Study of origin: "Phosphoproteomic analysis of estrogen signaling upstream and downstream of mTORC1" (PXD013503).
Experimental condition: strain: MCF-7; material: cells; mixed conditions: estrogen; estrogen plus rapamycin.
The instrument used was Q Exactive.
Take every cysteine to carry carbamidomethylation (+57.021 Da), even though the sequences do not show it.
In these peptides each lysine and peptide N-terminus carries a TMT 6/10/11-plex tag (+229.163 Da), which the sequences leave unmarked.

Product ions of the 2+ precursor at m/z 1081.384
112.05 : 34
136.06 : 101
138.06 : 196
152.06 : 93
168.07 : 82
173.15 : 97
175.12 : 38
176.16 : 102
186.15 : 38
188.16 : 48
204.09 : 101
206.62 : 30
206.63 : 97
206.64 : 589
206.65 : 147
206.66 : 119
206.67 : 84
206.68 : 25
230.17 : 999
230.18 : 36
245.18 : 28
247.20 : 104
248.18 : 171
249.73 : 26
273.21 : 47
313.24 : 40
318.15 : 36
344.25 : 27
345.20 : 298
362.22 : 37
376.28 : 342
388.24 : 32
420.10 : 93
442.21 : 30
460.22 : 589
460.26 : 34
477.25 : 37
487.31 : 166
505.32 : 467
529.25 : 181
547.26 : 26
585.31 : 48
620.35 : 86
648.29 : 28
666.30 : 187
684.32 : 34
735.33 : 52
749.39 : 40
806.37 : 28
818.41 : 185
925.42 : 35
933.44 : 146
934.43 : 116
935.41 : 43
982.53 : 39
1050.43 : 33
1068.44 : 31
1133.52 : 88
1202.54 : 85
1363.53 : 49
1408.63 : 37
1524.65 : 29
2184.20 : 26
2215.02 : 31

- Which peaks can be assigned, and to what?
  376.28 (y1 +K), 505.32 (y2 +E), 620.35 (y3 +D), 749.39 (y4 +E), 345.20 (b1 +D), 460.22 (b2 +D), 487.31 (y2-H2O), 818.41 (y5-H3PO4), 933.44 (y6-H3PO4), 1133.52 (y8-H3PO4), 442.21 (b2-H2O), 529.25 (b3-H3PO4), 666.30 (b4-H3PO4), 420.10 (int(DS(ph)H)), 230.17 (intact tag)

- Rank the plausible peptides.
  DDS(ph)HS(ph)AEDS(ph)EDEK [99%]

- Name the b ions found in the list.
  b1 and b2.

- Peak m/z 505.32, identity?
  The ion observed at m/z 505.32 is y2. It represents the last 2 residues (EK), charge 1+.

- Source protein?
  Nuclear ubiquitous casein and cyclin-dependent kinase substrate 1 (NUCKS1, Q9H1E3), residues 71 to 83.

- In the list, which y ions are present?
  y1, y2, y3 and y4.